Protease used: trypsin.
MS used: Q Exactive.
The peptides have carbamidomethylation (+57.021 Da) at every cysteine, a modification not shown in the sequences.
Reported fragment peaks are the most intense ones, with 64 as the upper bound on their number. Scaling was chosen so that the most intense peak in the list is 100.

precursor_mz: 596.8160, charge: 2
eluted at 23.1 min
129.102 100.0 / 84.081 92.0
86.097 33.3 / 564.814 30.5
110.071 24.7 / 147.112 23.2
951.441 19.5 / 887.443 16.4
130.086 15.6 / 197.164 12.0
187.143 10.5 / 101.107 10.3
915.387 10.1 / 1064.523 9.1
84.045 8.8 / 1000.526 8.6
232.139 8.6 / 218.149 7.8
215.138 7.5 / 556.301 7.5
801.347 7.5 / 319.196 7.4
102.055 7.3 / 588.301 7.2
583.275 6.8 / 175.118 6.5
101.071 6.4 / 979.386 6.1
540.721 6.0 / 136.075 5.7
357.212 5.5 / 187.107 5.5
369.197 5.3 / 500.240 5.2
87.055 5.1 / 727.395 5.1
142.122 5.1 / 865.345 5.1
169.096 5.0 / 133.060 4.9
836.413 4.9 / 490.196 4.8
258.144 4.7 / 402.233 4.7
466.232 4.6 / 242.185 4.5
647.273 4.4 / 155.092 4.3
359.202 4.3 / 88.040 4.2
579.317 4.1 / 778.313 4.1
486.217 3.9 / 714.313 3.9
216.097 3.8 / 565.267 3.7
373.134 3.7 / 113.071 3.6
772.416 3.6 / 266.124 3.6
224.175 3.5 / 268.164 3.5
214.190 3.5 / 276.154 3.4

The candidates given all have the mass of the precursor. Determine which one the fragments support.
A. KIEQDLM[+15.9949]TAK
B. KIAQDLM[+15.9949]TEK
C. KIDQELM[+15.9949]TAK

It's C: KIDQELM[+15.9949]TAK. Matched b and y fragment ions: 9 for A, 6 for B and 11 for C.

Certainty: 99%
Fragment annotation:
84.045  Imm-E-H2O
84.081  Imm-K-NH3
86.097  Imm-L/I
88.040  Imm-D
101.071  Imm-Q
101.107  a1
102.055  Imm-E
129.102  y1-H2O
130.086  y1-NH3
147.112  y1
214.190  a2
218.149  y2
224.175  b2-H2O
242.185  b2
319.196  y3
357.212  b3
373.134  internal DQE
402.233  y4-CH4SO
466.232  y4
486.217  internal IDQE
564.814  precursor-CH4SO^2
579.317  y5
588.301  precursor-NH3^2
727.395  b6
772.416  y7-CH4SO
836.413  y7
887.443  y8-CH4SO
951.441  y8
1000.526  y9-CH4SO
1064.523  y9